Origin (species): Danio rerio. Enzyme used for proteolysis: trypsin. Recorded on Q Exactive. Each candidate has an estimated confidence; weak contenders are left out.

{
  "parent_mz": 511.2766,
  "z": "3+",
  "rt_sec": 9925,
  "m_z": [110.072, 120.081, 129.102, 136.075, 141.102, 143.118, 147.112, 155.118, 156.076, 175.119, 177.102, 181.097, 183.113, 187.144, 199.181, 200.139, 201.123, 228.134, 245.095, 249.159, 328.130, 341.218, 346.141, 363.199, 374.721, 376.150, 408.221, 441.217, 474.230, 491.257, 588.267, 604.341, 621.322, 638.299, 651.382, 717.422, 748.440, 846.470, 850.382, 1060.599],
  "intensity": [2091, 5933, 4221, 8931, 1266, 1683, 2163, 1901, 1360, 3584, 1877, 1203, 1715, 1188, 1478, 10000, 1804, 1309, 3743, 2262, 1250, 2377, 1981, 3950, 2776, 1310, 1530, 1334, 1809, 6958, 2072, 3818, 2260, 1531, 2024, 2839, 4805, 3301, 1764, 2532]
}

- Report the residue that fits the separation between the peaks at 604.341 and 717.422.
  It works out to 113.081, which fits leucine or isoleucine (L/I) (residue mass 113.084).

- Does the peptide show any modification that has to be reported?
  Yes, this peptide carries oxidation on M4.

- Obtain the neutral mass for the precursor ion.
  Multiplying (m/z − 1.00728) by 3 gives a neutral mass of 1530.808 Da.

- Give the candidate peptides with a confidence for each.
  NIPM(ox)TLELLQSTR
Confidence: 99%
Close rivals: none close

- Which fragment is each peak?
  175.119 [y1+], 200.139 [a2+], 228.134 [b2+], 328.130 [int(PM(ox)T-H2O)], 346.141 [int(PM(ox)T)], 363.199 [y3+], 408.221 [b4-CH4SO+], 474.230 [y4-NH3+], 491.257 [y4+], 588.267 [int(PM(ox)TLE)], 604.341 [y5+], 717.422 [y6+], 846.470 [y7+], 1060.599 [y9+]

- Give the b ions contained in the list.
  b2.